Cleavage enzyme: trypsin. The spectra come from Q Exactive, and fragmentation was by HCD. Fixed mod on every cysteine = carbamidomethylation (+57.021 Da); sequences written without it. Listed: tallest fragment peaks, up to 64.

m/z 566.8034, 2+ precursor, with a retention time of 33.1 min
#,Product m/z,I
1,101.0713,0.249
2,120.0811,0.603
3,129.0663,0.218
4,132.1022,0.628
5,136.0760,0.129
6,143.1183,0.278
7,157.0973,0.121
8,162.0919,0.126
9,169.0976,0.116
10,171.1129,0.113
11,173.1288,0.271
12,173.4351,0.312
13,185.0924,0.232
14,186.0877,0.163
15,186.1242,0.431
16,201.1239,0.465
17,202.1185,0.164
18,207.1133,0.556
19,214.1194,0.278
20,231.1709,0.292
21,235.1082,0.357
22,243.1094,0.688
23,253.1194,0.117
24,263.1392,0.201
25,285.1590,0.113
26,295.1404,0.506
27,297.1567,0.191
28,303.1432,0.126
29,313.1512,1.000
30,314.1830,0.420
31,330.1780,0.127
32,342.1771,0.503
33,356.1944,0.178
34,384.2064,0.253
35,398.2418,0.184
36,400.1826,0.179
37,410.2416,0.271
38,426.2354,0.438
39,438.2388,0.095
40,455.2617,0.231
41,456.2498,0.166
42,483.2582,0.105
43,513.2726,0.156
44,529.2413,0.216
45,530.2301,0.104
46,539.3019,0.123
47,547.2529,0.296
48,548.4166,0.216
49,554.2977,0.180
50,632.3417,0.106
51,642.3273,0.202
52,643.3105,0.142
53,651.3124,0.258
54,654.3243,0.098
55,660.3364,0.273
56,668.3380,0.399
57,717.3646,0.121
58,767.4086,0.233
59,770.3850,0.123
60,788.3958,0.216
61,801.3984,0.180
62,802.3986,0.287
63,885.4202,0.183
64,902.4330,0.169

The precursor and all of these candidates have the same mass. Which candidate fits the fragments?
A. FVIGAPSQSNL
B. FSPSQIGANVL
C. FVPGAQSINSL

Result: B, FSPSQIGANVL. Matched b and y ion counts: 1 for A, 8 for B and 1 for C.

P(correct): 99%
Identified fragments: 101.0713 immonium Q, 120.0811 immonium F, 132.1022 y1+, 207.1133 a2+, 231.1709 y2+, 235.1082 b2+, 243.1094 int. GAN, 285.1590 int. ANV, 295.1404 int. PSQ-H2O, 313.1512 int. PSQ, 342.1771 int. GANV, 356.1944 int. IGAN, 398.2418 y4-H2O+, 400.1826 int. SPSQ, 426.2354 int. PSQI, 456.2498 y5-NH3+, 483.2582 int. PSQIG, 529.2413 b5-H2O+, 530.2301 b5-NH3+, 547.2529 b5+, 554.2977 int. PSQIGA, 632.3417 a6+, 642.3273 b6-H2O+, 643.3105 b6-NH3+, 660.3364 b6+, 717.3646 b7+, 770.3850 b8-H2O+, 788.3958 b8+, 885.4202 b9-NH3+, 902.4330 b9+